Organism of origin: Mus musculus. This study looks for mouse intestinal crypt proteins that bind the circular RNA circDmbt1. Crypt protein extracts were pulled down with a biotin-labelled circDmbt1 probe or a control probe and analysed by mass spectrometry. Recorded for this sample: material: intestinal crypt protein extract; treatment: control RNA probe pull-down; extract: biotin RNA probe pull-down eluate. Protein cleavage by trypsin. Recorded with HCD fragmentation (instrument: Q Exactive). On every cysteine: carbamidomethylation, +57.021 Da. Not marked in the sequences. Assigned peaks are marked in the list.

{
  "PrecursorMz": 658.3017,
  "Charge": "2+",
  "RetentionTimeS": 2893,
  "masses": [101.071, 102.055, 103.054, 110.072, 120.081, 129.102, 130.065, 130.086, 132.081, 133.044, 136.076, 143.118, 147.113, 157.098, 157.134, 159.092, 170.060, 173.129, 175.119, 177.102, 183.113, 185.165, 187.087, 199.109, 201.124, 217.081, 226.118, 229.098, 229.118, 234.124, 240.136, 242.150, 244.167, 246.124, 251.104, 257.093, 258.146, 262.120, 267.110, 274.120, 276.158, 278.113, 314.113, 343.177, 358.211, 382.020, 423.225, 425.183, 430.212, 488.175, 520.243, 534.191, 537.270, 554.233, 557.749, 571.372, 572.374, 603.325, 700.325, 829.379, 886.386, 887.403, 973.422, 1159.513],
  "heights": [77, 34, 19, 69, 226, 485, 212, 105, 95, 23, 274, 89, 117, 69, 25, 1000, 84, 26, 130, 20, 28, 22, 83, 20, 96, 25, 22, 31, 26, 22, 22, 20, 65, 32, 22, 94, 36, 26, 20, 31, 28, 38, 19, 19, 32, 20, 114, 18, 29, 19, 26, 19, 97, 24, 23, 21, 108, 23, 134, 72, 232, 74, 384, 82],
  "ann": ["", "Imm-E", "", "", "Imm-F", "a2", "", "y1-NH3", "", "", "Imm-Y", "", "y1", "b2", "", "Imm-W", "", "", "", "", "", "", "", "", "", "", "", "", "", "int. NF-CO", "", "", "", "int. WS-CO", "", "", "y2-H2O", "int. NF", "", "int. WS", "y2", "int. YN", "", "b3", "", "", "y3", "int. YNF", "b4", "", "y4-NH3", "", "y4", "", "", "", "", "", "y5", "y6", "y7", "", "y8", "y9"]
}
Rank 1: GVWSGEYNFEK (prob. 99%)
Chemical formula: C61H82N14O19
Mass error: +0.6 ppm
Share of listed intensity explained: 67%
Cleavages seen: 9 of 10
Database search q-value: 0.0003
Protein's organism: Mus musculus
Precursor neutral mass: 1314.589 Da
Order taken from the database: G1-V2